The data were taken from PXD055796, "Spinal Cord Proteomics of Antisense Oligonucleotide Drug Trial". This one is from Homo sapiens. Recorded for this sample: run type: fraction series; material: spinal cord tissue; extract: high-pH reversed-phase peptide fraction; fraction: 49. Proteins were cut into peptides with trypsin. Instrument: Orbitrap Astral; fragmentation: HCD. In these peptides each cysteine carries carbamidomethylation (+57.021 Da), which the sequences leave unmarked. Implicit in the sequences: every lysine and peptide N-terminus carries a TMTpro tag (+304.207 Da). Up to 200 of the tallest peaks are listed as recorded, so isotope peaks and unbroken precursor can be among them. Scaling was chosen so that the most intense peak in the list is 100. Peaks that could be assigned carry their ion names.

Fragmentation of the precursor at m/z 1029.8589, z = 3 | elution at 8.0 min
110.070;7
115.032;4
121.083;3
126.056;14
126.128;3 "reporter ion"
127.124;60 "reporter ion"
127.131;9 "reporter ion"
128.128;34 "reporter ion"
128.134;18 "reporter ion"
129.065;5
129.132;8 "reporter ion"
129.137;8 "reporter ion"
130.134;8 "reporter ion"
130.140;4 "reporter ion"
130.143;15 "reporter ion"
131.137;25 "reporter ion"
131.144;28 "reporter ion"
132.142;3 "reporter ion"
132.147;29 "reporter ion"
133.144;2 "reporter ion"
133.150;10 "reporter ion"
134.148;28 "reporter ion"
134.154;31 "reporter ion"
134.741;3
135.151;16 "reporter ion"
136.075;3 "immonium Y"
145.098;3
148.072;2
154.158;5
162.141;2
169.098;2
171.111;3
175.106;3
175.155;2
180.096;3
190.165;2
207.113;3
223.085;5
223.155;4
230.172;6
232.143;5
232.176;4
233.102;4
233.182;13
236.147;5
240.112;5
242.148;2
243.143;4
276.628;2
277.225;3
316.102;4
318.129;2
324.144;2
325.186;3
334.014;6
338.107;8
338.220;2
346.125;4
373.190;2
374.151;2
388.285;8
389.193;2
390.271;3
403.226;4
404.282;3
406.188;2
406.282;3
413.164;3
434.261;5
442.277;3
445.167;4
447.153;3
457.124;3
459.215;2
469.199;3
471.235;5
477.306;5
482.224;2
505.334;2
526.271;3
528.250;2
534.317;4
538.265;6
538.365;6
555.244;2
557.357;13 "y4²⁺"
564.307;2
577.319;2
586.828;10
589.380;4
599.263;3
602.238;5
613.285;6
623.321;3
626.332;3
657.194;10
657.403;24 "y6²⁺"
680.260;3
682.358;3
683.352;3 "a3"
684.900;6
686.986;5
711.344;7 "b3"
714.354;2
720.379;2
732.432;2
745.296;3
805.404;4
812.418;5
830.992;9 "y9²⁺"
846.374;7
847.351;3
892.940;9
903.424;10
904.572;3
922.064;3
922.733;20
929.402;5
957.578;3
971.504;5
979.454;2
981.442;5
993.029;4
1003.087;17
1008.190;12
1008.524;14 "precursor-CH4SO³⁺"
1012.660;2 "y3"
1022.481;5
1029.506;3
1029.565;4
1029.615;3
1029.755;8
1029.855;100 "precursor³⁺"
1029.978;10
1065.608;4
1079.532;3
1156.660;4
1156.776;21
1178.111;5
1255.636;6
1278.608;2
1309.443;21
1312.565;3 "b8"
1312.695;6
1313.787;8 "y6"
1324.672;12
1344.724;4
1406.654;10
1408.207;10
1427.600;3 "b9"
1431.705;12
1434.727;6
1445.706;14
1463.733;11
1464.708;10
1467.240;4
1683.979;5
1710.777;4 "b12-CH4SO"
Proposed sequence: M[Oxidation]QMLEDEDDLAYAETEKK (50%) or MQM[Oxidation]LEDEDDLAYAETEKK (35%)
Taxon: Homo sapiens
Neutral mass: 3086.555 Da